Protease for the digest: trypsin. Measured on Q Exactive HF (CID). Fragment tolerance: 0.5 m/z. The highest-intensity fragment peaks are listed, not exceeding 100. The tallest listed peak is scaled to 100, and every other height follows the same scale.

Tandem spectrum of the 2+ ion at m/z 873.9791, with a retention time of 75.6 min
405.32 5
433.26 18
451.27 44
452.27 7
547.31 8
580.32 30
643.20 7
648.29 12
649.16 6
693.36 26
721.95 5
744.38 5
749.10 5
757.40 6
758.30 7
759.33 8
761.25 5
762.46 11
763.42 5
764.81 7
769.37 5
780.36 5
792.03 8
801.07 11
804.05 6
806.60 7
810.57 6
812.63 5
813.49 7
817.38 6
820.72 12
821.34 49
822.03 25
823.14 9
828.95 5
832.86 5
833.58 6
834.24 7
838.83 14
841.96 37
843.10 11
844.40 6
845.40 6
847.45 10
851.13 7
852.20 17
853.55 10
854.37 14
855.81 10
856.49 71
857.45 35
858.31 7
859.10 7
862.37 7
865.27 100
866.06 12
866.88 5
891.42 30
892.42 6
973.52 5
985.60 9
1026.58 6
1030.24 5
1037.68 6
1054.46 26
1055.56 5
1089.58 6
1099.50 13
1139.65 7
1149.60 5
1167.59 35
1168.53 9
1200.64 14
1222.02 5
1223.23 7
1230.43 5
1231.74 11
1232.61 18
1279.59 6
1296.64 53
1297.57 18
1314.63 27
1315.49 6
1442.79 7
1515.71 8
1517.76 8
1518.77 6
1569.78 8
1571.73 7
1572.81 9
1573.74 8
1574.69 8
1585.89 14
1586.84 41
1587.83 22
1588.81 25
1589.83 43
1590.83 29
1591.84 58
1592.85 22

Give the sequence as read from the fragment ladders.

With m/z 873.9791 and charge 2+, the precursor has a neutral mass of 1745.944 Da.

Beginning at water plus a proton (19.018), read the y ions from the C-terminus:
y1 451.27: +432.25 = K(+304.21)
y2 580.32: +129.05 = E
y3 693.36: +113.04 = L/I
y4 856.49: +163.13 = Y
y5 985.60: +129.11 = E
y6 1099.50: +113.90 = N
y7 1200.64: +101.14 = T
y8 1314.63: +113.99 = N
The last y ion falls 432.32 short of MH+, which corresponds to Q with the terminal +304.21

In the b series, reading runs from the N-terminus and begins at a proton (1.007):
b1 433.26: +432.25 = Q with the terminal +304.21
b2 547.31: +114.05 = N
b3 648.29: +100.98 = T
b4 762.46: +114.17 = N
b5 891.42: +128.96 = E
b6 1054.46: +163.04 = Y
b7 1167.59: +113.13 = L/I
b8 1296.64: +129.05 = E
Last b ion to whole peptide (MH+, less water): 432.30 = K(+304.21)

The matching peptide is [+304.2071]-QNTNEYLEK[+304.2071]; 1745.945 Da is its calculated mass. The steps do not tell L from I, so the letters chosen there are not shown by the ladders.

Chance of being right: 99%
Fragment ions: y1 = 451.27, y2 = 580.32, y3 = 693.36, y4 = 856.49, y5 = 985.60, y6 = 1099.50, y7 = 1200.64, y8 = 1314.63, b1 = 433.26, b2 = 547.31, b3 = 648.29, b4 = 762.46, b5 = 891.42, b6 = 1054.46, b7 = 1167.59, b8 = 1296.64, b4-18 = 744.38, b7-18 = 1149.60, b8-17 = 1279.59, a1 = 405.32, prec-18^2 = 865.27, y1 isotope = 452.27, b3 isotope = 649.16, b4 isotope = 763.42, y4 isotope = 857.45, b5 isotope = 892.42, b6 isotope = 1055.56, b7 isotope = 1168.53, b8 isotope = 1297.57, y8 isotope = 1315.49